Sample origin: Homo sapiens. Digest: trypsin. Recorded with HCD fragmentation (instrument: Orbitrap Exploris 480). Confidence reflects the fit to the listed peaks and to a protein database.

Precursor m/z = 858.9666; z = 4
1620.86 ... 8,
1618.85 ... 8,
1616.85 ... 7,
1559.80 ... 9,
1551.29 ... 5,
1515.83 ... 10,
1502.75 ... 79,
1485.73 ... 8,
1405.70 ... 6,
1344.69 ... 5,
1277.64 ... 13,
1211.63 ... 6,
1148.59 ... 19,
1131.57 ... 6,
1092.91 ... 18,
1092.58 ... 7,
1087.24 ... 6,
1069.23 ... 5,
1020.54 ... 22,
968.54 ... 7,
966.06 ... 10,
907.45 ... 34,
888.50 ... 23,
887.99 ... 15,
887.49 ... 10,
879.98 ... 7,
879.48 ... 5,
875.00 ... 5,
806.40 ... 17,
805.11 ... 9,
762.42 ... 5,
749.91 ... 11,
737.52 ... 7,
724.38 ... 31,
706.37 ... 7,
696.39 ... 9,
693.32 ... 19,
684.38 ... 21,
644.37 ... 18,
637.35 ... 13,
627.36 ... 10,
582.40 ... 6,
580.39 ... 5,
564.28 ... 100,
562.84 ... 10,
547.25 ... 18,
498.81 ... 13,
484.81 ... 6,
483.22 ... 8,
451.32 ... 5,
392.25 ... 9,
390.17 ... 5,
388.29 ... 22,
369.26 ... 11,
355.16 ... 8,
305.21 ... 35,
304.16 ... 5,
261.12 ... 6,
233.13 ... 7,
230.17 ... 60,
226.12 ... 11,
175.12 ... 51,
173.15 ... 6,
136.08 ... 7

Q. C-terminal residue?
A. Arginine (R)

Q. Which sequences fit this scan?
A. [+304.2071]-K[+304.2071]MQQENMK[+304.2071]PQEQLTLEPYER (0.99)

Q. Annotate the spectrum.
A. Y immonium at 136.08; y1 at 175.12; int(PQ) at 226.12; int(PY-CO) at 233.13; int(PY) at 261.12; y2 at 304.16; cleaved tag at 305.21; int(PQE) at 355.16; b1 2+ at 369.26; int(EPY) at 390.17; int(PQEQ) at 483.22; b3 2+ at 498.81; y4-NH3 at 547.25; b4 2+ at 562.84; y4 at 564.28; b5 2+ at 627.36; b8 3+ at 644.37; b6 2+ at 684.38; y5 at 693.32; b1 at 737.52; b7 2+ at 749.91; b11 3+ at 762.42; b12 3+ at 805.11; y6 at 806.40; y7 at 907.45; b8 2+ at 966.06; y8 at 1020.54; y9-NH3 at 1131.57; y9 at 1148.59; y10 at 1277.64; y11 at 1405.70; y12-NH3 at 1485.73; y12 at 1502.75; b19-H2O 2+ at 1620.86

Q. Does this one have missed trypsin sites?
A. 1, after K1.

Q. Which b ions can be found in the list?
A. b1, b3, b4, b5, b6, b7, b8, b11 and b12.

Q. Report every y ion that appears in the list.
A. y1, y2, y4, y5, y6, y7, y8, y9, y10, y11 and y12.